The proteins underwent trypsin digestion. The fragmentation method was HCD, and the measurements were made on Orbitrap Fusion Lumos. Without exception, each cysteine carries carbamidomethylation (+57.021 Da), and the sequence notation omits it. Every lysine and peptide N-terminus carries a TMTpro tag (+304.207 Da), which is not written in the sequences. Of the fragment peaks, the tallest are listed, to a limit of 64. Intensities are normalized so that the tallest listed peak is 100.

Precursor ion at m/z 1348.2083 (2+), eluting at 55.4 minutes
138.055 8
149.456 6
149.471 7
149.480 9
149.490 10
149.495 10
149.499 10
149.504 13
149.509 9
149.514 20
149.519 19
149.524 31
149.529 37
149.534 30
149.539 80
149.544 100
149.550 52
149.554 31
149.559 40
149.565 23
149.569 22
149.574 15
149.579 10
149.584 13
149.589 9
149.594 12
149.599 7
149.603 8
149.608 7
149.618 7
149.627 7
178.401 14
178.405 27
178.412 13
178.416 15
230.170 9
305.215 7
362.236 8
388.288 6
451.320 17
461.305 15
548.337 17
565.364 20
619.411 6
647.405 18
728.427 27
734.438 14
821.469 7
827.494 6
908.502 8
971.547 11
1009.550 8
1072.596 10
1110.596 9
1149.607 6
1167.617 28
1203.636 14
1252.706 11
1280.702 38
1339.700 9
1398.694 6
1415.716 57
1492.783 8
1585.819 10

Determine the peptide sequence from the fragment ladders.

The precursor sits at m/z 1348.2083 with charge 2+, so the neutral mass is 2694.402 Da.

y ions in order from the C-terminus, measured from water plus a proton (19.018):
y1 451.320: +432.302 = K(+304.21)
y2 565.364: +114.044 = N
y3 728.427: +163.063 = Y
y4 827.494: +99.067 = V
y6 971.547: +144.053 = a mass that would fit G + S
y7 1072.596: +101.049 = T
y8 1203.636: +131.040 = M
y10 1415.716: +212.080 = a mass that would fit D + P
y12 1585.819: +170.103 = a mass that would fit A + V, or G + L/I
MH+ minus the last y ion: 1109.59 = an unread stretch

b ladder (N-terminus first), start = proton (1.007):
b1 362.236: +361.229 = G with the terminal +304.21
b2 461.305: +99.069 = V
b3 548.337: +87.032 = S
b4 647.405: +99.068 = V
b5 734.438: +87.033 = S
b6 821.469: +87.031 = S
b7 908.502: +87.033 = S
b8 1009.550: +101.048 = T
b9 1110.596: +101.046 = T
b10 1167.617: +57.021 = G
b11 1280.702: +113.085 = L/I
b13 1492.783: +212.081 = a mass that would fit D + P

That gives GVSVSSSTTGL<gap 212.081>MT<gap 144.053>VYNK; these steps do not settle the rest. Leu and Ile weigh the same, so both are written L.

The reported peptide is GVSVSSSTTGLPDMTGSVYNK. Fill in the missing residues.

212.081: PD, 212.080 by calculation
144.053: GS, 144.053 by calculation
Peptide mass: 2694.403 Da (calculated).

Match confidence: high
Ion assignments: 451.32 [y1], 565.36 [y2], 728.43 [y3], 827.49 [y4], 971.55 [y6], 1072.60 [y7], 1203.64 [y8], 1415.72 [y10], 1585.82 [y12], 362.24 [b1], 461.31 [b2], 548.34 [b3], 647.41 [b4], 734.44 [b5], 821.47 [b6], 908.50 [b7], 1009.55 [b8], 1110.60 [b9], 1167.62 [b10], 1280.70 [b11], 1492.78 [b13], 1398.69 [y10-NH3], 1149.61 [b10-H2O], 619.41 [a4], 1252.71 [a11], 1339.70 [p-NH3 2+], 305.22 [whole tag]